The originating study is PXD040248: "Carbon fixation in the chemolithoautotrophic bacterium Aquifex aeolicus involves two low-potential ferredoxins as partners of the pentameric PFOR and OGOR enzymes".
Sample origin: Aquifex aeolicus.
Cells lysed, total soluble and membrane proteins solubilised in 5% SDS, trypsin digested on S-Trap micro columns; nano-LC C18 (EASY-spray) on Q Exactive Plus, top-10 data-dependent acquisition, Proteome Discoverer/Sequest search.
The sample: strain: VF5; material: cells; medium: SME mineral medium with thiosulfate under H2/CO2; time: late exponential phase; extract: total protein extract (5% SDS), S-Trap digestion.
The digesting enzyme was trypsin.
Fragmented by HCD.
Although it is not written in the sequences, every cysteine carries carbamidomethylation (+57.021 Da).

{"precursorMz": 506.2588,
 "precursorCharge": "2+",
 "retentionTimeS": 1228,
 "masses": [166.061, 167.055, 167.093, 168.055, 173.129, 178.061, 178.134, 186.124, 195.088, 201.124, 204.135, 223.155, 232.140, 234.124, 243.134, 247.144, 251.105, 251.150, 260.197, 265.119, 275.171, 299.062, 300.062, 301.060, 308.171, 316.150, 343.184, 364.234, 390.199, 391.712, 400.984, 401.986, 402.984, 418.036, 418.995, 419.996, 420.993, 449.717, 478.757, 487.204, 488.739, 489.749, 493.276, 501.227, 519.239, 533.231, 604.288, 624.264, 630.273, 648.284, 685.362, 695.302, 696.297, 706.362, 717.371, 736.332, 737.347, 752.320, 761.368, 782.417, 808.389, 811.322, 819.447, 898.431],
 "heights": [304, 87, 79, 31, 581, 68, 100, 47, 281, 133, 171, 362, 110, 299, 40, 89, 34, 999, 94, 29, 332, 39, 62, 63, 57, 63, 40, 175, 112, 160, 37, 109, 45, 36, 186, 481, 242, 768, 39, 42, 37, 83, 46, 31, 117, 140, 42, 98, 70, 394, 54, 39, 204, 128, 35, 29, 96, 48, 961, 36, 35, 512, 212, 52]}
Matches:
* LHIEEDAGK - secure, 99%
Modifications: none
Error: -0.2 ppm
Share of listed intensity explained: 47%
Bond coverage: 7 of 8
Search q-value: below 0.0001
Organism: Aquifex aeolicus
Measured neutral mass: 1010.503 Da
Order not fixed by the main ion series: G8-K9
Peak assignments: y2 +GK at 204.135 | y3 +A at 275.171 | y4 +D at 390.199 | y5 +E at 519.239 | y6 +E at 648.284 | y7 +I at 761.368 | y8 +H at 898.431 | y8^2 at 449.717 | b2 +LH at 251.150 | b3 +I at 364.234 | b4 +E at 493.276 | b4^2 at 247.144 | b6 +ED at 737.347 | b7 +A at 808.389 | y2-H2O at 186.124 | y5-H2O at 501.227 | y6-H2O at 630.273 | a2 at 223.155 | internal IE at 243.134 | internal IEED at 487.204